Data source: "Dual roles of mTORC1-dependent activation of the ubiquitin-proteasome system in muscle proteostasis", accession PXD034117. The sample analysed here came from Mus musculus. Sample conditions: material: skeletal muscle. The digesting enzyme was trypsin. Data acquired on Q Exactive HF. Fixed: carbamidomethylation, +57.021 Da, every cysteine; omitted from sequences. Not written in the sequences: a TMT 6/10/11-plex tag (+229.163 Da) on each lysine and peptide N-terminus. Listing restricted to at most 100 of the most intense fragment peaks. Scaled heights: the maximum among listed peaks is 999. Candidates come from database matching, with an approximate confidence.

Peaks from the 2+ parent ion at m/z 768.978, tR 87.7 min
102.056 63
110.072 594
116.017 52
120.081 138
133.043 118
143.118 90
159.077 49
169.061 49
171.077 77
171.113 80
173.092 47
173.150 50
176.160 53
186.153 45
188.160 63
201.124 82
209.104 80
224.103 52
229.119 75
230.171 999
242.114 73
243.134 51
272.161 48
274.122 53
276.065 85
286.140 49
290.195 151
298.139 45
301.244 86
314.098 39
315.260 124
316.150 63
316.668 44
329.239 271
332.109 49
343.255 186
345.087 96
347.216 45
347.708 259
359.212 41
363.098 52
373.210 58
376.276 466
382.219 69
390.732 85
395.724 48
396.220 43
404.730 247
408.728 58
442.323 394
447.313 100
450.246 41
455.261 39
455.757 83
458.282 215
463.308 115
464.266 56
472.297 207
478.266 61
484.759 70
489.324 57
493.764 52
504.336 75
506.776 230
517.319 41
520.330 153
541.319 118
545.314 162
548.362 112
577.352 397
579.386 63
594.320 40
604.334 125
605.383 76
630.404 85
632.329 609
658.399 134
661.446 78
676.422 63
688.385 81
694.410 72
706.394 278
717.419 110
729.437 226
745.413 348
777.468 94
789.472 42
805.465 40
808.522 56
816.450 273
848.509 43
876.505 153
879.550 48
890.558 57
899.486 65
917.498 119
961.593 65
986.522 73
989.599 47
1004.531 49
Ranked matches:
1) LDSLAFLTAK (0.99)
Calculated mass: 1535.9329 Da
Intensity explained: 28%
Cleavages seen: 9 of 9
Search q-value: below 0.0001
Protein: Nebulin-related-anchoring protein (Nrap, Q80XB4)
Residues: 799-808
Order not fixed by the main ion series: none
Fragment assignments:
120.081 immonium F
230.171 whole tag
315.260 a1
343.255 b1
376.276 y1
447.313 y2
458.282 b2
517.319 a3
545.314 b3
548.362 y3
630.404 a4
658.399 b4
661.446 y4
729.437 b5
808.522 y5
848.509 a6
876.505 b6
879.550 y6
Another precursor seems to contribute: VIHDNFGIVEGLM(ox)TTVHAITATQK [z=4] - b2 442.323, y2 504.336, b3 579.386, y3 605.383, y4 676.422, b4 694.410, y5 777.468, y6 890.558, y7 961.593